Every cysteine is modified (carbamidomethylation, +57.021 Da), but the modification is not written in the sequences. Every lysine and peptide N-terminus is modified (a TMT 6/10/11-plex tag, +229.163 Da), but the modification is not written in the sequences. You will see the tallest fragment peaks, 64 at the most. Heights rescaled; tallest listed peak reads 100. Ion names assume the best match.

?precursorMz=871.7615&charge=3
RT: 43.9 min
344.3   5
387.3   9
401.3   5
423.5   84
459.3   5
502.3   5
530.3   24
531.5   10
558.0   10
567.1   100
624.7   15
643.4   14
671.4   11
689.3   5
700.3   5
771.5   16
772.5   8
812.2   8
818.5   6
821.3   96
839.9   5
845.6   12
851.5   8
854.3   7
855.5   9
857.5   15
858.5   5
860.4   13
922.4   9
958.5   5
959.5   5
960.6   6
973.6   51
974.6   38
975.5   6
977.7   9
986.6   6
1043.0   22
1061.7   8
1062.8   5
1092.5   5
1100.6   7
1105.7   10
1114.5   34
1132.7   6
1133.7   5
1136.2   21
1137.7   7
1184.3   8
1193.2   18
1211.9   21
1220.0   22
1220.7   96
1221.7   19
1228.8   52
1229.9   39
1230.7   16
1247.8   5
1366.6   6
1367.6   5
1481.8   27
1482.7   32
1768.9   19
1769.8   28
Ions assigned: 387.3 is y3 +PDR, 845.6 is y5 +TK, 423.5 is y5²⁺, 960.6 is y6 +D, 1061.7 is y7 +T, 1132.7 is y8 +A, 567.1 is y8²⁺, 1247.8 is y9 +D, 624.7 is y9²⁺, 821.3 is y12²⁺ +YTE, 922.4 is y14²⁺ +SD, 1043.0 is y16²⁺ +LQ, 344.3 is b1 +N, 401.3 is b2 +G, 530.3 is b3 +E, 643.4 is b4 +L, 771.5 is b5 +Q, 973.6 is b7 +SD, 1366.6 is b10 +YTE, 1481.8 is b11 +D, 1768.9 is b14 +ATD, 1114.5 is b16²⁺ +TK, 1220.0 is b18²⁺ +PD, 812.2 is y12-H2O²⁺, 818.5 is b13-H2O²⁺, 502.3 is a3, 531.5 is b3 13C, 772.5 is b5 13C, 974.6 is b7 13C, 1062.8 is y7 13C, 1367.6 is b10 13C
Proposed peptides:
1. NGELQSDYTEDATDTKPDR [99%]
Elemental formula: C103[13C]8H175N27[15N]2O43; Precursor error: +0.7 ppm; Share of listed intensity explained: 57%; Bond coverage: 13 of 18; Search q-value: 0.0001; Protein: Roquin-2 (RC3H2, Q9HBD1); Location: 1037-1055; Protein's organism: Homo sapiens; Observed mass: 2612.263 Da

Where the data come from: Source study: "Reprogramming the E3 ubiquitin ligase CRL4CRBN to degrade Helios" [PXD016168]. Sample: Homo sapiens. The protease used was trypsin. Acquisition: CID on Orbitrap Fusion Lumos. Fragments were measured at unit resolution, so match them within 0.5 m/z.